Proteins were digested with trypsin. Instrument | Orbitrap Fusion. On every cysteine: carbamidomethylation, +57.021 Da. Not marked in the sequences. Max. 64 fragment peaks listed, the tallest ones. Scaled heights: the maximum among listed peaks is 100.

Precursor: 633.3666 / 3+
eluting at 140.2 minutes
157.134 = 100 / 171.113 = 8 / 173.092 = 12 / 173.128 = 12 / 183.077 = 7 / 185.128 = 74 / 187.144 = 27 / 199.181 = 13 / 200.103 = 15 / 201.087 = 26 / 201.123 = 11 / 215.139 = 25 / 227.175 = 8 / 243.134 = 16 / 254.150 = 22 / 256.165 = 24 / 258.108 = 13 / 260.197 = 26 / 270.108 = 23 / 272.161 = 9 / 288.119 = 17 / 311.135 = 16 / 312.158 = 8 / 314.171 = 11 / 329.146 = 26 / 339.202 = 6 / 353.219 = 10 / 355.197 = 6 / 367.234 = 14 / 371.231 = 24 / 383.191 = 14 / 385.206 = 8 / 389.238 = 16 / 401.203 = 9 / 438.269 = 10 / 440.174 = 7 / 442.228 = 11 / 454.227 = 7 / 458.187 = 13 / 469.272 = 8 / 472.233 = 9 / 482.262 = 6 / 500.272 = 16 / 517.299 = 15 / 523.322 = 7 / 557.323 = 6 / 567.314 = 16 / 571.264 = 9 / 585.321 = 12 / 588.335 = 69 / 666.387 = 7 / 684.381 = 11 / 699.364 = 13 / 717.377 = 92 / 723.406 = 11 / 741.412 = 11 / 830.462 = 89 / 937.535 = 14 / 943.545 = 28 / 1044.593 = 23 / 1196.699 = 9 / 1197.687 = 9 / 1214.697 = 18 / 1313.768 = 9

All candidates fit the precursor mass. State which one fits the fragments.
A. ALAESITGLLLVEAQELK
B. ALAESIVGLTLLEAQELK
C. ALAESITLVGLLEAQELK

Answer: B

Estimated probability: 0.99
Peak assignments: 260.197 y2, 389.238 y3, 517.299 y4, 588.335 y5, 717.377 y6, 830.462 y7, 943.545 y8, 1044.593 y9, 1214.697 y11, 1313.768 y12, 185.128 b2, 256.165 b3, 385.206 b4, 585.321 b6, 741.412 b8, 371.231 y3-H2O, 500.272 y4-NH3, 699.364 y6-H2O, 1196.699 y11-H2O, 454.227 b5-H2O, 567.314 b6-H2O, 666.387 b7-H2O, 723.406 b8-H2O, 937.535 b10-H2O, 157.134 a2, 171.113 GL internal, 173.092 AE-CO internal, 173.128 SI-CO internal, 183.077 AE-H2O internal, 187.144 LT-CO internal, 199.181 LL-CO internal, 200.103 AQ internal, 201.087 AE internal, 201.123 SI internal, 215.139 LT internal, 227.175 LL internal, 243.134 LE internal, 254.150 GLT-H2O internal, 258.108 QE internal, 270.108 AES-H2O internal, 272.161 GLT internal, 288.119 AES internal, 311.135 EAQ-H2O internal, 314.171 LAE internal, 329.146 EAQ internal, 401.203 LAES internal, 442.228 LEAQ internal, 458.187 EAQE internal